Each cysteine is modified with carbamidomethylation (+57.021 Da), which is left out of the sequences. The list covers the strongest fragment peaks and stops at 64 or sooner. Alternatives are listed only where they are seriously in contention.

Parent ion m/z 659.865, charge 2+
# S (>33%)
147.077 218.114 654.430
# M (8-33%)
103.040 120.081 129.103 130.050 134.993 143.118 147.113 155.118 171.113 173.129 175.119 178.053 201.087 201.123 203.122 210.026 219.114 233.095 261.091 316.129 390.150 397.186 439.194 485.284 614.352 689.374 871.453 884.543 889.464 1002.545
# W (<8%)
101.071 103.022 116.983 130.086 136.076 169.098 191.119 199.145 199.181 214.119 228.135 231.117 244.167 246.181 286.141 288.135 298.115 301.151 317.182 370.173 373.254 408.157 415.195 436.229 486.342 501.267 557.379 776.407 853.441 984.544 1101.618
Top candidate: SLGDKISSTIVAQ
Confidence: 99%
Runners-up: none in contention
Mods: none; Chemical formula: C56H99N15O21; Calculated monoisotopic mass: 1317.7140 Da; Explained intensity: 35%; Backbone bonds with an ion: 7 of 12; Termini: one end was not made by the enzyme; Order taken from the database: S1-L2, G3-K5, S7-T9
Peak assignments: 147.077 -> y_1; 218.114 -> y_2; 130.050 -> y_1-17; 889.464 -> b_9; 1002.545 -> b_10; 201.087 -> y_2-17; 173.129 -> a_2; 614.352 -> b_6; 871.453 -> b_9-18; 201.123 -> b_2; 301.151 -> internal GDK; 984.544 -> b_10-18; 286.141 -> internal LGD; 317.182 -> y_3; 101.071 -> imm Q; 1101.618 -> b_11; 501.267 -> b_5; 436.229 -> b_9-18^2

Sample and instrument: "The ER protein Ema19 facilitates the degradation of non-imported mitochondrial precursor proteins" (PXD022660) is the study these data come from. Species listed for the study: Chlamydomonas reinhardtii and Saccharomyces cerevisiae. Sample details: material: cell lysate; medium: full medium with 2% glucose; extract: GFP-Trap co-immunoprecipitation, on-bead tryptic digest. The digesting enzyme was trypsin. Data were collected on Q Exactive HF. Fragment m/z values are singly charged equivalents where a charge could be assigned, and as recorded otherwise.